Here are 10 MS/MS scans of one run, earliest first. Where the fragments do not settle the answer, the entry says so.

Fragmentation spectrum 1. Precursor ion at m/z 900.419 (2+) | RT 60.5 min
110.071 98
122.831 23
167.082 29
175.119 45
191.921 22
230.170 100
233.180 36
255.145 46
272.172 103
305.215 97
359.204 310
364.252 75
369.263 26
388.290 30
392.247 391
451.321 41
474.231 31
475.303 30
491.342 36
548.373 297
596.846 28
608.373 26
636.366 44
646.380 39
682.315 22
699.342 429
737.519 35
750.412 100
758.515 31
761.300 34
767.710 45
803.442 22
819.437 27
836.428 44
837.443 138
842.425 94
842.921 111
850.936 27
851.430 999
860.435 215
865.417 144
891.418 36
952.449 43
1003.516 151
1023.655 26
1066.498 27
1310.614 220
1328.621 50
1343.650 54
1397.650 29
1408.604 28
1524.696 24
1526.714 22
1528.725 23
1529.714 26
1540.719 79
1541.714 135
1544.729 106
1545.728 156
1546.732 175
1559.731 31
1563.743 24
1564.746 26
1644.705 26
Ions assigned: 175.12 y1, 272.17 y2, 359.20 y3, 474.23 y4, 699.34 y6, 392.25 b1, 636.37 b3, 750.41 b4, 837.44 b5, 255.15 y2-NH3, 682.32 y6-NH3, 865.42 y8-H3PO4, 952.45 y9-H3PO4, 1066.50 y10-H3PO4, 1310.61 y12-H3PO4, 819.44 b5-H2O, 1003.52 b7-H3PO4, 1343.65 b10-H3PO4, 364.25 a1, 608.37 a3, 851.43 p-H3PO4++, 891.42 p-H2O++, 305.22 intact tag
Call: [TMTpro]-SPFNSPS[Phospho]PQDSPR [secure]
Monoisotopic mass: 1798.8212 Da
Explained intensity: 59%
Neutral mass: 1798.823 Da
Order not fixed by the main ion series: P2-F3, P6-S7, P8-Q9

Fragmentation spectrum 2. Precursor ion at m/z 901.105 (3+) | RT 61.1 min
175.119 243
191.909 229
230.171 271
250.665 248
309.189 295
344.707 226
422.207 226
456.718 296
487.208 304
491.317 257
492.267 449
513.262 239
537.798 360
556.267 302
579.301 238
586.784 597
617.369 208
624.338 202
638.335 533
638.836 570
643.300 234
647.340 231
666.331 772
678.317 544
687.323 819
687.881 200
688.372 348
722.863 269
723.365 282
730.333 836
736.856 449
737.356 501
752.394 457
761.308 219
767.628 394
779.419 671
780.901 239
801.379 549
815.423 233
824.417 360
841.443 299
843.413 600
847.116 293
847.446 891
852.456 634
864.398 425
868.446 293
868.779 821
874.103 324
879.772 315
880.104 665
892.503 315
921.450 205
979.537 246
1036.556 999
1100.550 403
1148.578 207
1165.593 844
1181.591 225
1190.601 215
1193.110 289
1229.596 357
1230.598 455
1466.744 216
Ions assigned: 175.12 y1, 556.27 y4, 643.30 y5, 730.33 y6, 1100.55 y10, 1229.60 y11, 843.41 b5, 422.21 b5++, 586.78 b8++, 687.32 b10++, 736.86 b11++, 801.38 b12++, 492.27 y4-CH4SO, 579.30 y5-CH4SO, 666.33 y6-CH4SO, 779.42 y7-CH4SO, 892.50 y8-CH4SO, 979.54 y9-CH4SO, 1036.56 y10-CH4SO, 1165.59 y11-CH4SO, 617.37 b3-H3PO4, 309.19 b3-H3PO4++, 344.71 b4-H3PO4++, 456.72 b6-H2O++, 513.26 b7-H2O++, 537.80 b8-H3PO4++, 638.34 b10-H3PO4++, 678.32 b10-H2O++, 752.39 b12-H3PO4++, 780.90 b13-H3PO4++, 824.42 b14-H3PO4++, 864.40 b14-H2O++, 868.45 p-H3PO4+++, 879.77 p-CH4SO+++, 638.84 b10-H3PO4++ isotope, 737.36 b11++ isotope, 868.78 p-H3PO4+++ isotope, 880.10 p-CH4SO+++ isotope, 1230.60 y11 isotope
Call: [TMTpro]-RSS[Phospho]AGSLESNVEGSIISSPHM[Oxidation]R [favoured]; [TMTpro]-RS[Phospho]SAGSLESNVEGSIISSPHM[Oxidation]R [outside chance]
Neutral mass: 2700.293 Da

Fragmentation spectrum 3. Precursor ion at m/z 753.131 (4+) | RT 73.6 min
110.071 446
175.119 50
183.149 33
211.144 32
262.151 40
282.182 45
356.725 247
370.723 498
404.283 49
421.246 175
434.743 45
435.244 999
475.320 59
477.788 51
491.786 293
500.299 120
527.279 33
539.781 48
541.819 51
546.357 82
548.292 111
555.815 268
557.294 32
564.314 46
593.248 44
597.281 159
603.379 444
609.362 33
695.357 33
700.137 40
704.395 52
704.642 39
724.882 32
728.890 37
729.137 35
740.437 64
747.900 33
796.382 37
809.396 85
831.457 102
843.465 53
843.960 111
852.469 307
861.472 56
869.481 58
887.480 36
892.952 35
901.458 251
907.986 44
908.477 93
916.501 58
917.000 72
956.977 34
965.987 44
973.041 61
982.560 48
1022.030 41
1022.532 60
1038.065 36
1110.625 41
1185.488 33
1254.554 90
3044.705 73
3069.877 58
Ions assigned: 175.12 y1, 262.15 y2, 404.28 b1, 475.32 b2, 546.36 b3, 603.38 b4, 740.44 b5, 370.72 b5++, 869.48 b6, 435.24 b6++, 982.56 b7, 491.79 b7++, 1110.63 b8, 555.82 b8++, 597.28 y10-H3PO4++, 796.38 y14-H3PO4++, 901.46 y16-H3PO4++, 1022.03 y18-H3PO4++, 183.15 internal PL-CO, 211.14 internal PL, 282.18 internal PLA, 609.36 internal PLAIVD, 110.07 H immonium, 1022.53 y18-H3PO4++ isotope
Call: [TMTpro]-VAAGHELQPLAIVDQRPSS[Phospho]RAS[Phospho]SR [outside chance]; [TMTpro]-VAAGHELQPLAIVDQRPS[Phospho]SRAS[Phospho]SR [outside chance]; [TMTpro]-VAAGHELQPLAIVDQRPS[Phospho]S[Phospho]RASSR [outside chance]
Neutral mass: 3008.495 Da

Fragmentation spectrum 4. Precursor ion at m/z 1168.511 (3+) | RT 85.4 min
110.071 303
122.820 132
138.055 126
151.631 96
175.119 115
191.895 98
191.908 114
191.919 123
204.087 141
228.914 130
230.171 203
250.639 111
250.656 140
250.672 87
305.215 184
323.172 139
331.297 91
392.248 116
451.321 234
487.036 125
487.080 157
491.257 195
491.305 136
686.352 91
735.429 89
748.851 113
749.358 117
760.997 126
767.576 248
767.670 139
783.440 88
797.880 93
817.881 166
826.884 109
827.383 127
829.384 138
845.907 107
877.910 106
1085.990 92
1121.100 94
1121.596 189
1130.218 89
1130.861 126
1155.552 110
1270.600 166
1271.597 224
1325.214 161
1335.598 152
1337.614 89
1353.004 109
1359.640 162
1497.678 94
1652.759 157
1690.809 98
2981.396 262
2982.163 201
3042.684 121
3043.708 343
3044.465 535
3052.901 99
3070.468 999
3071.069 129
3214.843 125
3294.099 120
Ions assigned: 175.12 y1, 392.25 b1, 735.43 b4, 1155.55 b8, 1359.64 b10, 748.85 b11++, 1270.60 y12-CH4SO, 2982.16 y27-NH3, 1652.76 b13-H3PO4, 826.88 b13-H3PO4++, 110.07 H immonium, 305.22 intact tag, 749.36 b11++ isotope, 827.38 b13-H3PO4++ isotope, 1271.60 y12-CH4SO isotope
Call: [TMTpro]-SLTEMSSDFGHSS[Phospho]PPPQPPSM[Oxidation]NSLSSENR [favoured]; [TMTpro]-SLTEMSSDFGHS[Phospho]SPPPQPPSM[Oxidation]NSLSSENR [outside chance]
Neutral mass: 3502.511 Da

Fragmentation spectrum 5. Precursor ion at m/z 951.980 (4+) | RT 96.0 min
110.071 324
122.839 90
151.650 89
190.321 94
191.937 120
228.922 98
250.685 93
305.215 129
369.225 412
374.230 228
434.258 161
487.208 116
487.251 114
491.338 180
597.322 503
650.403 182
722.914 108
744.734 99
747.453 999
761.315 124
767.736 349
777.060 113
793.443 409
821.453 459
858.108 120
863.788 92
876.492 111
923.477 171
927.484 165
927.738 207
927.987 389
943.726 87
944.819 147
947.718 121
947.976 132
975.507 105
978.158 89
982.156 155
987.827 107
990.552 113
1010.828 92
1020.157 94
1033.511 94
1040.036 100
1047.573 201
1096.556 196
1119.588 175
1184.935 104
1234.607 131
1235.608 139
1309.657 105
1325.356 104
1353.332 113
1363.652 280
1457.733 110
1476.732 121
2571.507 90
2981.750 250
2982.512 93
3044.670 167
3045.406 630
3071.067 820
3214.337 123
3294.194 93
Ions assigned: 369.23 y3, 650.40 y6, 747.45 y7, 374.23 y7++, 876.49 y8, 1119.59 y10, 1234.61 y11, 1363.65 y12, 1476.73 y13, 1033.51 y18++, 434.26 b1, 597.32 b2, 793.44 b4, 722.91 b10++, 975.51 b14++, 1096.56 b16++, 777.06 b17+++, 1020.16 b23+++, 1457.73 y26-H3PO4++, 821.45 b12-H3PO4++, 990.55 b15-H3PO4++, 1047.57 b16-H3PO4++, 927.48 p-H3PO4++++, 947.72 p-NH3++++, 110.07 H immonium, 305.22 intact tag, 927.74 p-H3PO4++++ isotope, 927.99 p-H3PO4++++ 2nd isotope, 947.98 p-NH3++++ isotope, 1235.61 y11 isotope
Call: [TMTpro]-EYPVPSLPTRQS[Phospho]PLQNHLEDNEEPPALPPR [probable]; [TMTpro]-EYPVPS[Phospho]LPTRQSPLQNHLEDNEEPPALPPR [outside chance]
Monoisotopic mass: 3803.8845 Da
Explained intensity: 56%
Neutral mass: 3803.891 Da
Order not fixed by the main ion series: P3-V4, P5-R10, Q11-S12, P13-L14, Q15-N16, N21-E22, P25-L27, P28-R30

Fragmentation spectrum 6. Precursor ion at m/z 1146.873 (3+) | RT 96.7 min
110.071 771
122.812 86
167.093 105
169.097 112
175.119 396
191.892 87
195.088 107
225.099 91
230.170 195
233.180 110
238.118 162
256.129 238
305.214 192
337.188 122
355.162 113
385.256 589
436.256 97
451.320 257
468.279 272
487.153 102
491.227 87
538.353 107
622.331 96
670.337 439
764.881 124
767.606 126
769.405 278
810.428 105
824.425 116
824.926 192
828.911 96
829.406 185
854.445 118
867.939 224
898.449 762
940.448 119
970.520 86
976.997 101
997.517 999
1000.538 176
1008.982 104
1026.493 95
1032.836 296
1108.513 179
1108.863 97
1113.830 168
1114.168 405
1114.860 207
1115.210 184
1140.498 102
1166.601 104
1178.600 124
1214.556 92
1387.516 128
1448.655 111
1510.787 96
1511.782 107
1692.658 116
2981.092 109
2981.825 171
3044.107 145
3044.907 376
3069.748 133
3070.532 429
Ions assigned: 451.32 y1, 1178.60 y8, 436.26 b1, 764.88 b13-H3PO4++, 828.91 b14-H3PO4++, 110.07 H immonium, 305.21 intact tag, 829.41 b14-H3PO4++ isotope
Call: [TMTpro]-MGQAGS[Phospho]TISNSHAQPFDFPDDSQNAK[TMTpro] [uncertain]; [TMTpro]-MGQAGST[Phospho]ISNSHAQPFDFPDDSQNAK[TMTpro] [outside chance]
Neutral mass: 3437.597 Da

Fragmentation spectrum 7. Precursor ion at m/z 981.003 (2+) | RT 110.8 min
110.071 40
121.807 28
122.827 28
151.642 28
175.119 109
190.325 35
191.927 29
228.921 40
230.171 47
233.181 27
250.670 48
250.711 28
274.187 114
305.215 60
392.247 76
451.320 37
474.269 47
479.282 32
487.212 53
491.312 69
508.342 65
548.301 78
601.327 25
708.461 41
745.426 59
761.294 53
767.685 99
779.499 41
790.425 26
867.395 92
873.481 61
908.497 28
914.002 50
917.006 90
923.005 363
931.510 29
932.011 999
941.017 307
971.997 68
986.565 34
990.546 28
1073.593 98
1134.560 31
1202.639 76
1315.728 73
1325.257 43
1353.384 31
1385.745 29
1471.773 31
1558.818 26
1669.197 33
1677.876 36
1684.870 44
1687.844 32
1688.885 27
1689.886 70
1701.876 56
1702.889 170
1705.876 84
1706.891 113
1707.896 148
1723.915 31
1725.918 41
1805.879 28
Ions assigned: 175.12 y1, 274.19 y2, 474.27 y4, 745.43 y7, 873.48 y8, 986.57 y9, 1073.59 y10, 1202.64 y11, 1315.73 y12, 392.25 b1, 479.28 b2, 1471.77 y14-H3PO4, 548.30 b3-H3PO4, 790.43 b5-H3PO4, 990.55 b7-H3PO4, 1688.89 b14-H3PO4, 932.01 p-H3PO4++, 972.00 p-H2O++, 305.22 intact tag
Call: [TMTpro]-SSS[Phospho]LESLQTAVAEVR [probable]
Monoisotopic mass: 1959.9839 Da
Explained intensity: 42%
Neutral mass: 1959.991 Da
Order not fixed by the main ion series: T9-V11, A12-E13

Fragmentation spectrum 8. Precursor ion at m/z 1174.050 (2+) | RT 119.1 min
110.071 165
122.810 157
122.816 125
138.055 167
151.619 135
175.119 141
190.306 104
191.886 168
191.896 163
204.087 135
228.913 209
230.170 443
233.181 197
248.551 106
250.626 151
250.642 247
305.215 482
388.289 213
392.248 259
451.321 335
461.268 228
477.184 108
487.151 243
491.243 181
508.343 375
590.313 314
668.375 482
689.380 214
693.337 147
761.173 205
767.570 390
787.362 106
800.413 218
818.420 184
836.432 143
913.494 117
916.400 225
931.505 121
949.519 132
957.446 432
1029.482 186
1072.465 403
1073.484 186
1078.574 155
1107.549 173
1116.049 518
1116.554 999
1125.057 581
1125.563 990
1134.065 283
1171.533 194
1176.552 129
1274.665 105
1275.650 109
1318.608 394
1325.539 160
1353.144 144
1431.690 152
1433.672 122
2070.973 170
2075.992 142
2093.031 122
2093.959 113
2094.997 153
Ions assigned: 451.32 y1, 508.34 y2, 668.38 y3, 957.45 y5, 1072.47 y6, 1171.53 y7, 1318.61 y8, 1431.69 y9, 392.25 b1, 787.36 b4, 916.40 b5, 1029.48 b6, 1176.55 b7, 461.27 b2-H3PO4, 590.31 b3-H3PO4, 689.38 b4-H3PO4, 818.42 b5-H3PO4, 931.51 b6-H3PO4, 1078.57 b7-H3PO4, 1125.06 p-H3PO4++, 305.22 intact tag, 1125.56 p-H3PO4++ isotope
Call: [TMTpro]-SS[Phospho]EVEIFVDC[Carbamidomethyl]EC[Carbamidomethyl]GK[TMTpro] [probable]
Monoisotopic mass: 2346.0770 Da
Explained intensity: 45%
Neutral mass: 2346.085 Da
Order not fixed by the main ion series: S2-V4, C10-E11

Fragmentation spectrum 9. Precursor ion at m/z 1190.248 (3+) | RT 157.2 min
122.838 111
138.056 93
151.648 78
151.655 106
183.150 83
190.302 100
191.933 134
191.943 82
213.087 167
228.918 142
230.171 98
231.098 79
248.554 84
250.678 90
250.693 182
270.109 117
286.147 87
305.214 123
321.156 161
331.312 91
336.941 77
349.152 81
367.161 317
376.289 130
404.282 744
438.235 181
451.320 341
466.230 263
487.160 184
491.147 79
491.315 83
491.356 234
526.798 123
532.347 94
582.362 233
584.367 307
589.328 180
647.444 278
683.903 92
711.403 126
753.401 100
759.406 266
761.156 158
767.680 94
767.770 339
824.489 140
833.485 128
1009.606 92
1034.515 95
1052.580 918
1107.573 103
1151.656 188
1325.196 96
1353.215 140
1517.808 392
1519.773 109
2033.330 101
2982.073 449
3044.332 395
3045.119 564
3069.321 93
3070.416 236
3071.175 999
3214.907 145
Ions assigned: 451.32 y1, 582.36 y2, 711.40 y3, 824.49 y4, 1052.58 y6, 526.80 y6++, 1151.66 y7, 1517.81 y11, 759.41 y11++, 404.28 b1, 376.29 a1, 270.11 internal GPD, 367.16 internal PGPD, 466.23 internal PGPDV, 305.21 intact tag
Call: [TMTpro]-VPT[Phospho]PS[Phospho]SVTSAETSSQQPGPDVPMLEMK[TMTpro] [outside chance]; [TMTpro]-VPT[Phospho]PSS[Phospho]VTSAETSSQQPGPDVPMLEMK[TMTpro] [outside chance]; [TMTpro]-VPT[Phospho]PSSVTS[Phospho]AETSSQQPGPDVPMLEMK[TMTpro] [outside chance]; [TMTpro]-VPTPS[Phospho]S[Phospho]VTSAETSSQQPGPDVPMLEMK[TMTpro] [outside chance]
Neutral mass: 3567.722 Da

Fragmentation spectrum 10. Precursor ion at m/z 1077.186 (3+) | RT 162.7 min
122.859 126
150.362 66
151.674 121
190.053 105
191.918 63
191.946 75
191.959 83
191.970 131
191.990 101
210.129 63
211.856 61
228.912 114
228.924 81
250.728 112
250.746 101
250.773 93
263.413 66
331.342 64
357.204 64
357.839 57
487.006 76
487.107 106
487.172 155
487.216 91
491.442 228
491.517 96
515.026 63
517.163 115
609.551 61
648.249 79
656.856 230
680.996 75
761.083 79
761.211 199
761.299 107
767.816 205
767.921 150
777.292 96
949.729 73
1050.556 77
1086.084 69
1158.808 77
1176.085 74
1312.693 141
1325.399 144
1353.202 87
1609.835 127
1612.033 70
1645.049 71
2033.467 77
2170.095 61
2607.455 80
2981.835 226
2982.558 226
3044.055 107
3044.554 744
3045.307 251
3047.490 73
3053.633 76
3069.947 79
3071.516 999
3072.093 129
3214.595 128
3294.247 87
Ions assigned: 1312.69 y13, 656.86 y13++, 1609.84 y16, 190.05 b1, 648.25 b5, 777.29 b6, 1050.56 y21-H3PO4++, 1086.08 y22-H3PO4++, 517.16 b4-H2O
Call: [Acetyl]-M[Oxidation]ESELEALAPRPAS[Phospho]PAEPPFQALVEAAGGR [uncertain]
Neutral mass: 3228.536 Da

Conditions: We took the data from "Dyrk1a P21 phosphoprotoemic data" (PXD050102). Sample organism: Mus musculus. Recorded for this sample: material: whole brain; time: postnatal day 21; extract: phosphopeptide immunoaffinity enrichment. Digestion was done with trypsin. The spectra come from Orbitrap Fusion, and fragmentation was by HCD.